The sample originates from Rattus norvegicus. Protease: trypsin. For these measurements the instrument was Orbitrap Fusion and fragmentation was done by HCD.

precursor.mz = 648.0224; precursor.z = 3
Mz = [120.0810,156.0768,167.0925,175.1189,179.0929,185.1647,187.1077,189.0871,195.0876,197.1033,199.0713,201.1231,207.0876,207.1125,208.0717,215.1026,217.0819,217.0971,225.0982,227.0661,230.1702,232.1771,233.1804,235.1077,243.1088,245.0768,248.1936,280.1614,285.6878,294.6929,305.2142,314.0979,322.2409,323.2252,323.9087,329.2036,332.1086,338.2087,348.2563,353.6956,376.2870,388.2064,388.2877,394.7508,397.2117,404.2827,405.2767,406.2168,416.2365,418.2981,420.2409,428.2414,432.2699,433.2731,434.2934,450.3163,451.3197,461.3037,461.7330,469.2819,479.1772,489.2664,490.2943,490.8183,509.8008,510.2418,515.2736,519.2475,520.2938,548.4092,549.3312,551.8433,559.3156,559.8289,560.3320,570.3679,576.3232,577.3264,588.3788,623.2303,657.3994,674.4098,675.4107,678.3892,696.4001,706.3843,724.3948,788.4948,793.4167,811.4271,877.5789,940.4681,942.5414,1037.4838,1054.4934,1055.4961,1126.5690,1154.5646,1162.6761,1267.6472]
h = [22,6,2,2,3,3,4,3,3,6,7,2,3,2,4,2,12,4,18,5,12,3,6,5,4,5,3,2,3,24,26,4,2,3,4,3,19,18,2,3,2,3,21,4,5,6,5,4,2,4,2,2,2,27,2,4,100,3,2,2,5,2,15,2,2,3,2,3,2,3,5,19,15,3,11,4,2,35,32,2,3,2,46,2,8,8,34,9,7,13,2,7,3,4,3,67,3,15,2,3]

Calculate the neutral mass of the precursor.
1941.045 Da = 3 × (m/z − 1.00728).

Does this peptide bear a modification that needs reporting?
Yes. Present: a TMTpro tag on the N-terminus and a TMTpro tag on K12.

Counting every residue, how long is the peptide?
Its length is 12 residues.

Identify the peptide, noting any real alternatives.
(+304.21)-QGSFSEDVISHK(+304.21)
Assignment confidence: 99%
Could also be: none in contention

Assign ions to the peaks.
451.3197 [y1] | 588.3788 [y2] | 294.6929 [y2^2+] | 675.4107 [y3] | 338.2087 [y3^2+] | 788.4948 [y4] | 394.7508 [y4^2+] | 433.2731 [b1] | 490.2943 [b2] | 577.3264 [b3] | 724.3948 [b4] | 811.4271 [b5] | 940.4681 [b6] | 1055.4961 [b7] | 1154.5646 [b8] | 1267.6472 [b9] | 434.2934 [y1-17] | 570.3679 [y2-18] | 657.3994 [y3-18] | 329.2036 [y3-18^2+] | 559.3156 [b3-18] | 706.3843 [b4-18] | 793.4167 [b5-18] | 1037.4838 [b7-18] | 405.2767 [a1] | 549.3312 [a3] | 696.4001 [a4] | 1126.5690 [a8] | 187.1077 [internal DV-28] | 189.0871 [internal SE-28] | 197.1033 [internal SH-28] | 199.0713 [internal SE-18] | 201.1231 [internal IS] | 207.0876 [internal SH-18] | 207.1125 [internal SF-28] | 215.1026 [internal DV] | 217.0819 [internal SE] | 217.0971 [internal SF-18] | 225.0982 [internal SH] | 227.0661 [internal ED-18] | 235.1077 [internal SF] | 245.0768 [internal ED] | 314.0979 [internal SED-18] | 332.1086 [internal SED] | 479.1772 [internal FSED] | 120.0810 [imm F] | 305.2142 [intact tag]

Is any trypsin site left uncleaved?
Zero missed sites.

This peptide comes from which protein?
Microtubule-actin cross-linking factor 1 (Macf1, D3ZHV2), residues 1858 to 1869.

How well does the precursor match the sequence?
Calculated m/z: 648.0224; error: 0.0 ppm.